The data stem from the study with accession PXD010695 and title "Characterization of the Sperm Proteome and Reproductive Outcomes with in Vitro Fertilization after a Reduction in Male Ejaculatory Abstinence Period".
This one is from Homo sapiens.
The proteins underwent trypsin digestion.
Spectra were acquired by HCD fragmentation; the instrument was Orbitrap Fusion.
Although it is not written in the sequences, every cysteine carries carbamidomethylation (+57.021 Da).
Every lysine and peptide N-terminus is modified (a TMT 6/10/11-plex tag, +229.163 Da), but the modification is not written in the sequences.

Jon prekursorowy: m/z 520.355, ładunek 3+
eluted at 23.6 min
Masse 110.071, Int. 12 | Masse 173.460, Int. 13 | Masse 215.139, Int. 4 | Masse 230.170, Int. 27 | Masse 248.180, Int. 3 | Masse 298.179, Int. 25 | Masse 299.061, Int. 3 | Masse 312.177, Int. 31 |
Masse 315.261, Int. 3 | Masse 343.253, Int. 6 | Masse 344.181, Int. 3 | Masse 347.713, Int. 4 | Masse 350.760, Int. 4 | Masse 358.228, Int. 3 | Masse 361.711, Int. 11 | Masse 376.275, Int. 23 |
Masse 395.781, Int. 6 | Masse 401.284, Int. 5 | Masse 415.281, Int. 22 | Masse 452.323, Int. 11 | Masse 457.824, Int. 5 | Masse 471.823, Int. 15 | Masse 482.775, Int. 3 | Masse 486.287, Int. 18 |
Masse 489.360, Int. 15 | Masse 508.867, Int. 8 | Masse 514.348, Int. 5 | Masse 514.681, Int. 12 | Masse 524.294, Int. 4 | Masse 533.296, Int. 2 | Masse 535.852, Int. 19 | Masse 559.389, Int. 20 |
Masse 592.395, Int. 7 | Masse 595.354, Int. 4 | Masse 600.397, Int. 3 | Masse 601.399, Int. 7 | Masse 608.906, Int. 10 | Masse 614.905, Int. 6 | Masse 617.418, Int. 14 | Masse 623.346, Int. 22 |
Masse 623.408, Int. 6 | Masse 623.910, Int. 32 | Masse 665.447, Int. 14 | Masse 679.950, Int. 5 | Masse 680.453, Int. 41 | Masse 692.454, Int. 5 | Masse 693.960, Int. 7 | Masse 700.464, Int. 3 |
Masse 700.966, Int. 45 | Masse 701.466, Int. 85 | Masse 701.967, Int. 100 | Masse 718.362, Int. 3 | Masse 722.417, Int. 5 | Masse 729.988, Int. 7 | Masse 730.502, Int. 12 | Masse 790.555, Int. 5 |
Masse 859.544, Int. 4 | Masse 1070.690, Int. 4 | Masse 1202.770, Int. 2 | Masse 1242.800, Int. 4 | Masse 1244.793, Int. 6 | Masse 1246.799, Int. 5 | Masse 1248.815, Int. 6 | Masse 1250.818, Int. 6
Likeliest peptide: LKELQLK (moderate); IKEIQLK (very weak)
These differ only by I and L, which have the same mass.
Fragment annotation (top candidate):
whole tag	230.170
y1	376.275
b3++	415.281
b5++	535.852
y2	489.360
b4++	471.823
y3	617.418
y4	730.502
prec-NH3+++	514.681
y6++	608.906
b6++	592.395
b1	343.253
prec-H2O+++	514.348
y5	859.544
b5	1070.690
b2++	350.760
a1	315.261
y3-NH3	600.397